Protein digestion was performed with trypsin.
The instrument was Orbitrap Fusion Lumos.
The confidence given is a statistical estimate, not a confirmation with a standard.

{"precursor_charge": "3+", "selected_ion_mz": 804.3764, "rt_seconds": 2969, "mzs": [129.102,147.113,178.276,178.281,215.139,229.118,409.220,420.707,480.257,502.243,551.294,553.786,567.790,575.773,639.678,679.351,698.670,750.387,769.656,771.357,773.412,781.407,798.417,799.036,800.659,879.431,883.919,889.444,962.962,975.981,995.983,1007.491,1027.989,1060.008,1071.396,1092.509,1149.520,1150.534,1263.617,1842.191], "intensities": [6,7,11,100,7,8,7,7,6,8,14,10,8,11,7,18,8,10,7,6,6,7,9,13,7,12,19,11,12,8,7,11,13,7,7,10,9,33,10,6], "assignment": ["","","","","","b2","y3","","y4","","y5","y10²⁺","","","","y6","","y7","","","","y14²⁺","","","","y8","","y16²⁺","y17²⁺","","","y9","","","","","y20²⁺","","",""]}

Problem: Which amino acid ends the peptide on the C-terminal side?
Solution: R, that is, arginine.

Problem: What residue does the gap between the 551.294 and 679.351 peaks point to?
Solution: Subtraction gives 128.057, which matches the residue mass of glutamine (Q) (128.059).

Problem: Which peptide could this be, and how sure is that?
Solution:
1) LDEEM[+15.9949]SEIRGEVQEAQAAFSR (0.99)

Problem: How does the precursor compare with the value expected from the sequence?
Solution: That is an error of +0.1 ppm, since the calculated m/z is 804.3763.

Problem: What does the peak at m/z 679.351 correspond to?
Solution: The peak at m/z 679.351 is y6: the last 6 residues (QAAFSR), charge 1+.

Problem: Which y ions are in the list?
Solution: y3, y4, y5, y6, y7, y8, y9, y10, y14, y16, y17 and y20.

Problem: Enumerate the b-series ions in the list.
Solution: b2.